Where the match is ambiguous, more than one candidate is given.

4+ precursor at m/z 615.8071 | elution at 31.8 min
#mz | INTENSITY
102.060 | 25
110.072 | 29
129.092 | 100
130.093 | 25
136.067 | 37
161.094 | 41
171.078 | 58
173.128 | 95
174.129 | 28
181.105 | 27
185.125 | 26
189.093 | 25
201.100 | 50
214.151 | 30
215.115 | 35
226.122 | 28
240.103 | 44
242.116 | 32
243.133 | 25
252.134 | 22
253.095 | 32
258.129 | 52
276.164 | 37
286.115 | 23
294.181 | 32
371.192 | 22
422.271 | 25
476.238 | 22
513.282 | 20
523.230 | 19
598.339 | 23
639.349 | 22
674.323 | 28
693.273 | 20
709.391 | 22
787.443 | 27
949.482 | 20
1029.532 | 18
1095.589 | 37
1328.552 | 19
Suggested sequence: TSAEQIVDPTAHDSGNKATDKFK
Assignment confidence: toss-up
What each peak is: 294.181: y2, 422.271: y3, 709.391: y6, 1095.589: y10, 171.078: b2-H2O, 242.116: b3-H2O, 674.323: b13-H2O++, 161.094: a2, 371.192: internal EQI, 110.072: immonium H

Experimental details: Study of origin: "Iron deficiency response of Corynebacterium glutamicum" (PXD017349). The material is from Corynebacterium glutamicum ATCC 13032. The protease used was trypsin. Measurements were performed with TripleTOF 6600 as the instrument.